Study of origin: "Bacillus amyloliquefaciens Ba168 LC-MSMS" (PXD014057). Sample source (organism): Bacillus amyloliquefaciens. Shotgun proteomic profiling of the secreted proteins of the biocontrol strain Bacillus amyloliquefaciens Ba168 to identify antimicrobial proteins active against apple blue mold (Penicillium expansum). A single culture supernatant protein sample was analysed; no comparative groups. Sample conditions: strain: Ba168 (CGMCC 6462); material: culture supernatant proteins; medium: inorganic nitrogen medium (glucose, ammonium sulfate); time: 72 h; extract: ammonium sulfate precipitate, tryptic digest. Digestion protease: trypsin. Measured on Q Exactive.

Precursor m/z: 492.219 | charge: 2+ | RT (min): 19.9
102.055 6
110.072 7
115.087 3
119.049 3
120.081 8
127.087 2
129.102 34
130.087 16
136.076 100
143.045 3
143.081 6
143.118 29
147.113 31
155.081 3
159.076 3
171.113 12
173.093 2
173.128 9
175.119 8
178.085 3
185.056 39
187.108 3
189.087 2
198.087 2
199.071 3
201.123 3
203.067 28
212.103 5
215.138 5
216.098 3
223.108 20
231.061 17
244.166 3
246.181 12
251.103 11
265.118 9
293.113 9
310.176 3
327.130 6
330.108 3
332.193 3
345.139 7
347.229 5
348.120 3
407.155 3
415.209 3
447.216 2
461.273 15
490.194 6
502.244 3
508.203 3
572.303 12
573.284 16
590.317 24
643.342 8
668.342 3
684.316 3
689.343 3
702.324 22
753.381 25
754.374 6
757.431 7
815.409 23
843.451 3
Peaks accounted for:
- y1, 147.113
- y2, 246.181
- y3, 347.229
- y4, 461.273
- y5, 590.317
- y6, 753.381
- b2, 231.061
- y1-18, 129.102
- y1-17, 130.087
- y5-18, 572.303
- y5-17, 573.284
- a2, 203.067
- TV-28 internal, 173.128
- NT-18 internal, 198.087
- TV internal, 201.123
- NT internal, 216.098
- YE-28 internal, 265.118
- YE internal, 293.113
- ENT-18 internal, 327.130
- ENT internal, 345.139
- YEN internal, 407.155
- YENT internal, 508.203
- immonium E, 102.055
- immonium Y, 136.076
Peptide: DDYENTVK (0.99)
Elemental formula: C41H62N10O18
Bond coverage: 6 of 7
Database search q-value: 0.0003
Precursor neutral mass: 982.423 Da
Order taken from the database: none